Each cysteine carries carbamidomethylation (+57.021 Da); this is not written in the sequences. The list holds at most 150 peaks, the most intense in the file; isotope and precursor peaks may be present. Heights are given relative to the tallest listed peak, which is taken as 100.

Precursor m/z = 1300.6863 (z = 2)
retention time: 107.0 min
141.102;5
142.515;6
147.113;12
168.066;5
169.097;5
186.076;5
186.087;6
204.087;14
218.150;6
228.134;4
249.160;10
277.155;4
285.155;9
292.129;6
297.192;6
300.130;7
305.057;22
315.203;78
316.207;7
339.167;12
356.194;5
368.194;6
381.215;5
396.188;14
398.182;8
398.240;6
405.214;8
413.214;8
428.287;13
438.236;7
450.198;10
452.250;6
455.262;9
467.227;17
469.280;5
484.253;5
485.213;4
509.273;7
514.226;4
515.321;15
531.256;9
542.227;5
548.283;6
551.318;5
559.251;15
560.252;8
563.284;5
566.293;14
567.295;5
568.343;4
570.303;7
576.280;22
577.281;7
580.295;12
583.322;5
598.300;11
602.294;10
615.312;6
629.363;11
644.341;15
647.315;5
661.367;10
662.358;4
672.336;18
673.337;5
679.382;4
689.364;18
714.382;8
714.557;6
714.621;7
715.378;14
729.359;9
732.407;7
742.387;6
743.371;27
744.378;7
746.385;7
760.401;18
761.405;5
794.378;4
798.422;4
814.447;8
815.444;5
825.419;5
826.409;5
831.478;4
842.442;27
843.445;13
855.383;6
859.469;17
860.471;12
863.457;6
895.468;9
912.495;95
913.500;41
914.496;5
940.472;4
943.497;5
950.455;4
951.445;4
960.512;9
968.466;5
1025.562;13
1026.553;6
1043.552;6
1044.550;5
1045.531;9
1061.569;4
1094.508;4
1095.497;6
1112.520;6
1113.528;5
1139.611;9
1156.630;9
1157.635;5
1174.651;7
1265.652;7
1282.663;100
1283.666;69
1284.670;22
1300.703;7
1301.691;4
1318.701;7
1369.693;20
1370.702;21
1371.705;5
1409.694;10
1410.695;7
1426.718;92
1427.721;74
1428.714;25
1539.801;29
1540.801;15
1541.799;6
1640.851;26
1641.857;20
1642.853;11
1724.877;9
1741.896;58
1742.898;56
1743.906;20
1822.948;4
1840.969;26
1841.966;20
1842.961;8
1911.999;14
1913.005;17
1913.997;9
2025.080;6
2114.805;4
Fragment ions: internal-PA-CO at 141.102, y1 at 147.113, internal-PA at 169.097, internal-QG at 186.087, y2 at 218.150, internal-NL at 228.134, a2 at 249.160, b2 at 277.155, internal-GNL at 285.155, internal-YQ at 292.129, y3-H2O at 297.192, internal-QGN at 300.130, y3 at 315.203, y3 isotope at 316.207, internal-GNLA at 356.194, internal-PWN at 398.182, internal-NLAV at 398.240, b3 at 405.214, internal-QGNL at 413.214, y4 at 428.287, internal-PWNS at 485.213, y5 at 515.321, a5 at 548.283, b5-NH3 at 559.251, b5-NH3 isotope at 560.252, b5 at 576.280, b5 isotope at 577.281, internal-PWNSL at 598.300, y6 at 629.363, a6 at 661.367, b6-NH3 at 672.336, b6-NH3 isotope at 673.337, b6 at 689.364, a7 at 732.407, b7-H2O at 742.387, b7-NH3 at 743.371, b7-NH3 isotope at 744.378, b7 at 760.401, b7 isotope at 761.405, y7-NH3 at 798.422, a8 at 831.478, b8-NH3 at 842.442, b8-NH3 isotope at 843.445, b8 at 859.469, b8 isotope at 860.471, y8-NH3 at 895.468, y8 at 912.495, y8 isotope at 913.500, y8 2nd isotope at 914.496, b9-NH3 at 943.497, b9 at 960.512, b10-H2O at 1043.552, b10-H2O isotope at 1044.550, b10 at 1061.569, b11-H2O at 1156.630, b11-H2O isotope at 1157.635, b11 at 1174.651, y11 at 1282.663, y11 isotope at 1283.666, y11 2nd isotope at 1284.670, b13 at 1318.701, y12 at 1369.693, y12 isotope at 1370.702, y12 2nd isotope at 1371.705, y13-NH3 at 1409.694, y13-NH3 isotope at 1410.695, y13 at 1426.718, y13 isotope at 1427.721, y13 2nd isotope at 1428.714, y14 at 1539.801, y14 isotope at 1540.801, y14 2nd isotope at 1541.799, y15 at 1640.851, y15 isotope at 1641.857, y15 2nd isotope at 1642.853, y16-NH3 at 1724.877, y16 at 1741.896, y16 isotope at 1742.898, y16 2nd isotope at 1743.906, y17-H2O at 1822.948, y17 at 1840.969, y17 isotope at 1841.966, y17 2nd isotope at 1842.961, y18 at 1911.999, y18 isotope at 1913.005, y18 2nd isotope at 1913.997, y19 at 2025.080
Leading candidate: LYQGNLAVTTLGSPCLPWNSLPAK [confident]
Formula: C118H186N30O34S | Calculated monoisotopic mass: 2599.3468 Da | Mass error: +4.3 ppm | Bond coverage: 18 of 23 | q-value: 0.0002 | Protein match: Prothrombin (F2, P19221) | Location: 222-245 | Species: Mus musculus

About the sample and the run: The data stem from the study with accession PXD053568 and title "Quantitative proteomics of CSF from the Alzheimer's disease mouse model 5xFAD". The sample was sourced from Mus musculus. The sample: material: cerebrospinal fluid. Proteins were cut into peptides with trypsin. The instrument was Q Exactive HF, and the fragmentation method was HCD.